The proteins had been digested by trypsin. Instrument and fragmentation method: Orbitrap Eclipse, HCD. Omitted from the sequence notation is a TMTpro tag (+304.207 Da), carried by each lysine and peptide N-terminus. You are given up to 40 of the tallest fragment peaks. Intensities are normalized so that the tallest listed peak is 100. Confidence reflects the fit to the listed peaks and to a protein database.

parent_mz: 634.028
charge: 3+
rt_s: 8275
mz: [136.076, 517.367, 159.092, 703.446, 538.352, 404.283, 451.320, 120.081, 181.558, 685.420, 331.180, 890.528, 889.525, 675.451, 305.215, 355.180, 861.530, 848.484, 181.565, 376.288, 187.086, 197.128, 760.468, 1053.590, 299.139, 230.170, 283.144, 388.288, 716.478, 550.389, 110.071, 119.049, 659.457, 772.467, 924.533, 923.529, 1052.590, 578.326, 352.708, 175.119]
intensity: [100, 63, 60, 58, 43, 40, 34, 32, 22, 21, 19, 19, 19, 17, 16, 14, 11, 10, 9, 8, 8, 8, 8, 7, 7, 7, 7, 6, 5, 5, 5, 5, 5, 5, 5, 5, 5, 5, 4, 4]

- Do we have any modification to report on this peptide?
  No.

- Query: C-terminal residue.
  K = lysine.

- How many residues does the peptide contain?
  Its length is 9 residues.

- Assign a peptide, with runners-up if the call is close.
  {"VLWWYYFSK": "99%"}

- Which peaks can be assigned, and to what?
  120.081 imm. F | 136.076 imm. Y | 159.092 imm. W | 305.215 whole tag | 376.288 a_1 | 404.283 b_1 | 451.320 y_1 | 517.367 b_2 | 538.352 y_2 | 675.451 a_3 | 685.420 y_3 | 703.446 b_3 | 848.484 y_4 | 861.530 a_4 | 889.525 b_4 | 890.528 b_4 iso1 | 1052.590 b_5

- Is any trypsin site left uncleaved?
  There are none.

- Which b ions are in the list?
  b1, b2, b3, b4 and b5.